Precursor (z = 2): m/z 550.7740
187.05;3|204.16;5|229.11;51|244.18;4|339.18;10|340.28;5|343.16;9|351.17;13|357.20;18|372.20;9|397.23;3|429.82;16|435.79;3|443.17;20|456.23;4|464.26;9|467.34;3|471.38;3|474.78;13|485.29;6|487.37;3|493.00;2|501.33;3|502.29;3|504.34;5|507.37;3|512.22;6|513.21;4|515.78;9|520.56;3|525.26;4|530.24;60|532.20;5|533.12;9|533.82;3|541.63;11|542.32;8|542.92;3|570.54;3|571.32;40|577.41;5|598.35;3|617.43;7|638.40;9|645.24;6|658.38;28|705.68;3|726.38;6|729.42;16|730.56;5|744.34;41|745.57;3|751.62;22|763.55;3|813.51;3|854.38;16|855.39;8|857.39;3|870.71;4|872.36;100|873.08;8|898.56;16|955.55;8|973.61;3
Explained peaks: y(2) +PL (229.11), y(3) +Q (357.20), y(4) +V (456.23), y(5) +D (571.32), y(6) +S (658.38), y(7) +A (729.42), y(8) +Q (857.39), b(2) +GW (244.18), b(3) +Q (372.20), b(4) +A (443.17), b(5) +S (530.24), b(6) +D (645.24), b(7) +V (744.34), b(8) +Q (872.36), y(3)-H2O (339.18), b(5)-H2O (512.22), b(7)-H2O (726.38), b(8)-H2O (854.38), precursor-H2O++ (541.63), y(7) isotope (730.56)
Best match: GWQASDVQPL
Probability correct: 0.99
Alternatives: n/a
Calculated monoisotopic mass: 1099.5298 Da
Error: +3.3 ppm
Cleavages seen: 7 of 9
Protein: CspA family cold shock protein (HDF16_001346, A0A7W7ZB50)
Observed mass: 1099.533 Da
Stretches of unproven order: G1-W2, P9-L10

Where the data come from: Taxonomy: Granulicella sp. The peptides come from proteins digested with trypsin. Peptides were fragmented with CID and the spectra were recorded on LTQ Orbitrap Velos. Fragment tolerance: 0.5 m/z.